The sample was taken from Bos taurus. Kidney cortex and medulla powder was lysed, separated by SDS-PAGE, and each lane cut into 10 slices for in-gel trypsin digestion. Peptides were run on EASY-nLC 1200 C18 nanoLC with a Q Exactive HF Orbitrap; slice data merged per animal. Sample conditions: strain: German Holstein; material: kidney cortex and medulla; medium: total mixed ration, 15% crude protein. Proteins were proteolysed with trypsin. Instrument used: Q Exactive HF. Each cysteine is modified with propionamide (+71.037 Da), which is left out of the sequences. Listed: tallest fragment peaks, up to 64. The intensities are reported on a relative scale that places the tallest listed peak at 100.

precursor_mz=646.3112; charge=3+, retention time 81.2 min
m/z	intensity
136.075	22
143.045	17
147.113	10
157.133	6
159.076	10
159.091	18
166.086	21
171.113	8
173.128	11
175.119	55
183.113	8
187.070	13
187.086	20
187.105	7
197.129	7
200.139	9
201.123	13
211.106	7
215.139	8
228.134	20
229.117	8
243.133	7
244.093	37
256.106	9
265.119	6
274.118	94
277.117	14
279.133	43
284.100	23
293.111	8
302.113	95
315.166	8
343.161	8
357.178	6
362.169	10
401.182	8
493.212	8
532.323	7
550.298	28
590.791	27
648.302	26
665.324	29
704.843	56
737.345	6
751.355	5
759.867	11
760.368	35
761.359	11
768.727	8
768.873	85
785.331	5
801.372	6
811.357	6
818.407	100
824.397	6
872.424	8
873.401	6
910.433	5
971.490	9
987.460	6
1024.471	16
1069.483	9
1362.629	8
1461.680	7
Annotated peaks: y1 +R at 175.119, y4 +FID at 550.298, y5 +D at 665.324, y8 +PFD at 1024.471, y9^2+ +R at 590.791, y10^2+ +D at 648.302, y11^2+ +L at 704.843, y12^2+ +Q at 768.873, y13^2+ +V at 818.407, b2 +DW at 302.113, b3 +V at 401.182, b13^2+ at 824.397, y12-H2O^2+ at 759.867, y12-NH3^2+ at 760.368, b2-H2O at 284.100, b14-NH3^2+ at 873.401, a2 at 274.118, VQ-CO internal at 200.139, LD-CO internal at 201.123, VQ internal at 228.134, LD internal at 229.117, QLD internal at 357.178, imm(W) at 159.091
Rank 1: DWVQLDRPFDDFIDR
How sure: 99%
Modifications: none | Monoisotopic mass: 1935.9115 Da | Mass error: +0.1 ppm | Intensity explained: 64% | Cleavages seen: 10 of 14 | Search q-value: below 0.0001 | Protein match: Phospholipase D2 (PLD2, Q0V8L6) | Protein positions: 518-532 | Measured neutral mass: 1935.912 Da | Residues the ladder does not order: D1-W2, P8-D10, F12-I13